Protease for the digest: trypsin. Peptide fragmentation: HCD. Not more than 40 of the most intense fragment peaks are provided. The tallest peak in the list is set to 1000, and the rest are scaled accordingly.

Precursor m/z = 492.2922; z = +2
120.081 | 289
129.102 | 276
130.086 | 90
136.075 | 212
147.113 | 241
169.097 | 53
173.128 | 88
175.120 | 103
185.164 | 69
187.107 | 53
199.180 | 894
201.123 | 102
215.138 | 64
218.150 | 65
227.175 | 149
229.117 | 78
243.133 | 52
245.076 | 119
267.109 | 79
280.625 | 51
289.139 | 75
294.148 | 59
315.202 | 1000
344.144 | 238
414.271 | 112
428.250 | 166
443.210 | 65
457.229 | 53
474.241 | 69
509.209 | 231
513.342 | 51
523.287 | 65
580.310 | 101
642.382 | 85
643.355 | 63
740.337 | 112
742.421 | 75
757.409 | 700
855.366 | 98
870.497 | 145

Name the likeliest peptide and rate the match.
IIDEVVPAK (high, 99%)

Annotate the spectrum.
y1-H2O = 129.10, y1-NH3 = 130.09, y1 = 147.11, internal PA = 169.10, a2 = 199.18, y2-NH3 = 201.12, y2 = 218.15, b2 = 227.18, internal ID = 229.12, internal DE = 245.08, y3 = 315.20, internal DEV = 344.14, y4 = 414.27, internal DEVV = 443.21, internal IDEV = 457.23, y5 = 513.34, y6 = 642.38, y7 = 757.41, y8 = 870.50
Probably mixed in: HEQNIDC[+57.0215]GGGYVK (3+, m/z 492.89): b2 = 267.11, b4 = 509.21, y5 = 523.29, y6 = 580.31, y7 = 740.34, y8 = 855.37